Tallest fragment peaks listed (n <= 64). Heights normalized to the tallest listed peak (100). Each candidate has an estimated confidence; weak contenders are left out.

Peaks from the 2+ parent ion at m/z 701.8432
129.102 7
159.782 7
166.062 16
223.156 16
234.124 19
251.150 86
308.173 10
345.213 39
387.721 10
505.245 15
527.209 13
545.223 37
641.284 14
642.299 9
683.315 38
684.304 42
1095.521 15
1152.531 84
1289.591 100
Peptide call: LHGAFSDAVC[Carbamidomethyl]PTK
Chance of being right: 90%
Molecular formula: C61H95N17O19S; Monoisotopic mass: 1401.6711 Da; Mass error: +0.5 ppm; Backbone bonds with an ion: 5 of 12; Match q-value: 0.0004; Observed mass: 1401.672 Da
Matched peaks:
- y3, 345.21
- y4, 505.25
- y10, 1095.52
- y11, 1152.53
- y12, 1289.59
- b2, 251.15
- b3, 308.17
- y1-H2O, 129.10
- a2, 223.16

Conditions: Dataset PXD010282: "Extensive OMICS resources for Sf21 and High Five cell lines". The study's record names Spodoptera frugiperda and Trichoplusia ni. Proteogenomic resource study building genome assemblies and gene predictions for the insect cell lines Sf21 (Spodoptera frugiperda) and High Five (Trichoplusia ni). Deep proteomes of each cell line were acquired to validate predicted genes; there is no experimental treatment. Conditions of this sample: strain: High Five; material: cells; extract: tryptic peptides, high pH reversed-phase prefractionated; method: MaxQuant Andromeda peak list, HCD FTMS. Digestion of the proteins employed trypsin. The peak lists were processed by MaxQuant, which moves fragments of known charge to their 1+ m/z.